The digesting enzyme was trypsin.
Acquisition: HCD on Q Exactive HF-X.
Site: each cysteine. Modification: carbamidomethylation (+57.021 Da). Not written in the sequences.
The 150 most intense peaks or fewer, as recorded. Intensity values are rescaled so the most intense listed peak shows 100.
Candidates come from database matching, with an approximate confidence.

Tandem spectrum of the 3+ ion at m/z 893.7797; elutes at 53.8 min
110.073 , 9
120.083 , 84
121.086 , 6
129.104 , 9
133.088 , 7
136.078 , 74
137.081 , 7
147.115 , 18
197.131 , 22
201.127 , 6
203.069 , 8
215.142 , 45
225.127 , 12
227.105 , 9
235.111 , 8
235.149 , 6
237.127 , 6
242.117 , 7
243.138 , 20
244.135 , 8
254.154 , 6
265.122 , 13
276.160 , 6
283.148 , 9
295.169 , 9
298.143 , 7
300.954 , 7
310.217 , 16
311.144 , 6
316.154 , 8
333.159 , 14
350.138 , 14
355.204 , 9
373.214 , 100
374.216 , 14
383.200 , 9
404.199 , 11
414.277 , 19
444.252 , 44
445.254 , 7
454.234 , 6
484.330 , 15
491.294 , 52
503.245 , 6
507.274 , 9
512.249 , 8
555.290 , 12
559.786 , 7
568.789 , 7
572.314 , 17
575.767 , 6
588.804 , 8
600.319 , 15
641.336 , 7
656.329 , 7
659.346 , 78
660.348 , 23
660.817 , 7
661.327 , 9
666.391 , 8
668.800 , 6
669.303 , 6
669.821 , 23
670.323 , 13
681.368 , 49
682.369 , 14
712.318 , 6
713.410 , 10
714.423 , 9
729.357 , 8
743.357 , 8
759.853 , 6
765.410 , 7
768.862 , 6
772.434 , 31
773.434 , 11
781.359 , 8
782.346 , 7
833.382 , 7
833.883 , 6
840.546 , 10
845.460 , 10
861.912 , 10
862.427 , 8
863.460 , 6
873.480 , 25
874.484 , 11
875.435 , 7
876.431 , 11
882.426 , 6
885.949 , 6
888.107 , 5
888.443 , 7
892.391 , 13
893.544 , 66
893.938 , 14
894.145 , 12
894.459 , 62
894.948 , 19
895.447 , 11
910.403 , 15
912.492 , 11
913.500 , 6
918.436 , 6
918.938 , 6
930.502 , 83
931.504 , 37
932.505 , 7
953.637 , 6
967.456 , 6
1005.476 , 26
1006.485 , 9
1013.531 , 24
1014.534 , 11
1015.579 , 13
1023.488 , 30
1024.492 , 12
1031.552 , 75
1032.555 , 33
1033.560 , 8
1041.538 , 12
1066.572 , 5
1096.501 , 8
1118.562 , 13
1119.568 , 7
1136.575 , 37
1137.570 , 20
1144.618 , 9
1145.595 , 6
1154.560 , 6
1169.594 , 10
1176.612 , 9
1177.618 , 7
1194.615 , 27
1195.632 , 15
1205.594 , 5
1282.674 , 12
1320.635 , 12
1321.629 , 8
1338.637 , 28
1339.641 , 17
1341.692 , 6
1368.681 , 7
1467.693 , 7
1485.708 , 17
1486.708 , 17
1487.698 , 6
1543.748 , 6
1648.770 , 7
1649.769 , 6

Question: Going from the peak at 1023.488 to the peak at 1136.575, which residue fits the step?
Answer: The difference is 113.087, which corresponds to leucine or isoleucine (L/I), residue mass 113.084.

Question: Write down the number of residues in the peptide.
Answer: Peptide length = 24 residues.

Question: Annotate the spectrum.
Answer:
y1 +K 147.115
y2 +E 276.160
y3 +P 373.214
y4 +A 444.252
y5 +Q 572.314
y6 +S 659.346
y7 +L 772.434
y8 +T 873.480
y9 +G 930.502
y10 +T 1031.552
y11 +Y 1194.615
y12 +F 1341.692
y14 +SD 1543.748
b2 +EI 243.138
b7 782.346
b8 +Q 910.403
b9 +L 1023.488
b9^2 512.249
b10 +I 1136.575
b10^2 568.789
b12 +SD 1338.637
b12^2 669.821
b13 +F 1485.708
b13^2 743.357
b14 +Y 1648.770
y1-H2O 129.104
y3-H2O 355.204
y5-NH3 555.290
y6-H2O 641.336
y9-H2O 912.492
y10-H2O 1013.531
y10-H2O^2 507.274
y11-H2O 1176.612
y11-H2O^2 588.804
b2-H2O 225.127
b9-H2O 1005.476
b9-H2O^2 503.245
b10-H2O 1118.562
b10-H2O^2 559.786
b11-H2O 1205.594
b12-H2O 1320.635
b12-H2O^2 660.817
b13-H2O 1467.693
a2 215.142
p-NH3^3 888.107
int IS 201.127
int SD 203.069
int PE 227.105
int YT-CO 237.127
int YT 265.122
int FY-CO 283.148
int APE 298.143
int FY 311.144
int ISD 316.154
int SDF 350.138
H immonium 110.073
F immonium 120.083
Y immonium 136.078
F immonium isotope 121.086
Y immonium isotope 137.081
y3 isotope 374.216
y4 isotope 445.254
y6 isotope 660.348
b12^2 isotope 670.323
y7 isotope 773.434
y8 isotope 874.484
p-NH3^3 isotope 888.443
y9-H2O isotope 913.500
y9 isotope 931.504
y9 2nd isotope 932.505
b9-H2O isotope 1006.485
y10-H2O isotope 1014.534
b9 isotope 1024.492
y10 isotope 1032.555
y10 2nd isotope 1033.560
b10-H2O isotope 1119.568
b10 isotope 1137.570
y11-H2O isotope 1177.618
b12-H2O isotope 1321.629
b12 isotope 1339.641
b13 isotope 1486.708
b14 isotope 1649.769

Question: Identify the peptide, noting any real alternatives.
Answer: EIEGSEHQLISDFYTGTLSQAPEK
Posterior probability: 99%

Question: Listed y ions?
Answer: y1, y2, y3, y4, y5, y6, y7, y8, y9, y10, y11, y12 and y14.

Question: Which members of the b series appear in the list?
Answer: b2, b7, b8, b9, b10, b12, b13 and b14.